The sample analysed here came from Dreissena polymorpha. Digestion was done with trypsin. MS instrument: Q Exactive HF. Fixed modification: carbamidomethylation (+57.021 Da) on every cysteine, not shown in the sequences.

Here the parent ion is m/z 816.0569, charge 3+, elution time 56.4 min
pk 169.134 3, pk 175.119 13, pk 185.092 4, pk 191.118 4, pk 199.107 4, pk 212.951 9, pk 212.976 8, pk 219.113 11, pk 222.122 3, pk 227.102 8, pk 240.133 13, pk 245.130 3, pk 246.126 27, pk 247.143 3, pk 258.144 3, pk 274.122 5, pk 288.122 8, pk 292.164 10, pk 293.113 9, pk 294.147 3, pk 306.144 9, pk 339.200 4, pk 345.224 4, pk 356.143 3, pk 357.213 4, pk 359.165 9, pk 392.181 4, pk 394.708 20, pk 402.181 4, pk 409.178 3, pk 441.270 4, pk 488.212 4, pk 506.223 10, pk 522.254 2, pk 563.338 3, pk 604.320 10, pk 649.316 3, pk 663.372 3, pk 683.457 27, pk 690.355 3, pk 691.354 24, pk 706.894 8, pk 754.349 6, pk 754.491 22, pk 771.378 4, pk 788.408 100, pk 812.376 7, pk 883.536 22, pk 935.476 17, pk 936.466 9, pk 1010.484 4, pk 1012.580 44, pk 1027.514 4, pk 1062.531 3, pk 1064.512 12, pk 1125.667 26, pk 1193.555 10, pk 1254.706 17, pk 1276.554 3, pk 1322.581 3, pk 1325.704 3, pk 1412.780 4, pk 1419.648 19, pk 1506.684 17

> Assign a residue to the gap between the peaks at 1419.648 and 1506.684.
The distance between the peaks is 87.036, which fits the residue mass of serine (S), 87.032.

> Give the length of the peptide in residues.
A total of 20 residues.

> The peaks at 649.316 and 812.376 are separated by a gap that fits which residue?
The gap amounts to 163.060; the matching residue is tyrosine (Y) at residue mass 163.063.

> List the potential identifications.
KEVYEYKSPEEEFPSGMLQR (high)

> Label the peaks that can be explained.
175.119	y1
185.092	int. SP
199.107	int. PE-CO
227.102	int. PE
240.133	b2-H2O
245.130	int. FP
258.144	b2
292.164	int. YK
293.113	int. YE
294.147	y5-NH3++
339.200	b3-H2O
356.143	int. PEE
357.213	b3
392.181	int. EVY
394.708	y7++
604.320	y5
649.316	b5
691.354	y6
771.378	y7-NH3
788.408	y7
812.376	b6
935.476	y8
1010.484	b8-NH3
1027.514	b8
1064.512	y9
1193.555	y10
1322.581	y11
1419.648	y12
1506.684	y13